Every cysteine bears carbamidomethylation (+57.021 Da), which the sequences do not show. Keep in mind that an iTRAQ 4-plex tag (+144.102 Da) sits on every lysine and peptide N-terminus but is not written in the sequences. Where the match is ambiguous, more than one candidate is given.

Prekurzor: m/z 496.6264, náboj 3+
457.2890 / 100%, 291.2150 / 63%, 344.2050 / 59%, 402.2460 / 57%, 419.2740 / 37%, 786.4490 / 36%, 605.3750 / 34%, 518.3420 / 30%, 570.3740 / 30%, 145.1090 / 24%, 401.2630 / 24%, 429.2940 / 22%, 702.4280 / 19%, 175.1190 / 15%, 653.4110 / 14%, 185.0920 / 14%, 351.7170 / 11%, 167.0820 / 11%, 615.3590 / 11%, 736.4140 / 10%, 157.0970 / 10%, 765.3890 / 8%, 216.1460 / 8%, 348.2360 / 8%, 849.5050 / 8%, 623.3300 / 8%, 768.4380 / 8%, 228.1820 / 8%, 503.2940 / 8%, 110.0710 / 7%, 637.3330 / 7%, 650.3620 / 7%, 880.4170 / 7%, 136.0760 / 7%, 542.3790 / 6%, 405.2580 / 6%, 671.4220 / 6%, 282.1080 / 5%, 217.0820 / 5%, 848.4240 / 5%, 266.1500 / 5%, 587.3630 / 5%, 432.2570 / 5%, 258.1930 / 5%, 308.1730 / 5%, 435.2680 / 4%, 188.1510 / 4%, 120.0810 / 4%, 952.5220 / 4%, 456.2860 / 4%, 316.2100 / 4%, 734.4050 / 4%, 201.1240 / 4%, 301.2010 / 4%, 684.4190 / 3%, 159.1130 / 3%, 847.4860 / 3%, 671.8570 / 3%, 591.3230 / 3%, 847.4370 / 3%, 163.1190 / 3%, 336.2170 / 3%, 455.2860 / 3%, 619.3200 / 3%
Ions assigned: y1 at 291.2150, y2 at 419.2740, y3 at 518.3420, y4 at 605.3750, y5 at 702.4280, y5++ at 351.7170, b1 at 216.1460, b2 at 344.2050, b3 at 457.2890, b4 at 570.3740, b5 at 671.4220, b6 at 786.4490, y2-H2O at 401.2630, y2-NH3 at 402.2460, y4-H2O at 587.3630, y5-H2O at 684.4190, b5-H2O at 653.4110, b6-H2O at 768.4380, b8-H2O at 952.5220, a1 at 188.1510, a2 at 316.2100, a3 at 429.2940, a4 at 542.3790, internal PS-CO at 157.0970, internal PS-H2O at 167.0820, internal PS at 185.0920, internal TD at 217.0820, whole tag at 145.1090
Suggested sequence: AQLLTDPSVQK (very high)
Modifications: only the fixed ones | Chemical formula: C60[13C]6H114N16[15N]2O20 | Monoisotopic mass: 1486.8599 Da | Matched intensity: 76% | Protein match: Ciliary microtubule inner protein 2A (Cimip2a, Q9D4K5) | Protein positions: 40-50 | Organism: Mus musculus | Precursor neutral mass: 1486.857 Da

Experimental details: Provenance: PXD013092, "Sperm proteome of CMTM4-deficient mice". Taxon: Mus musculus. The sample: material: sperm; itraq mix: Cmtm4 knockout and wild type. The protein sample was treated with trypsin for digestion. Instrument: Q Exactive.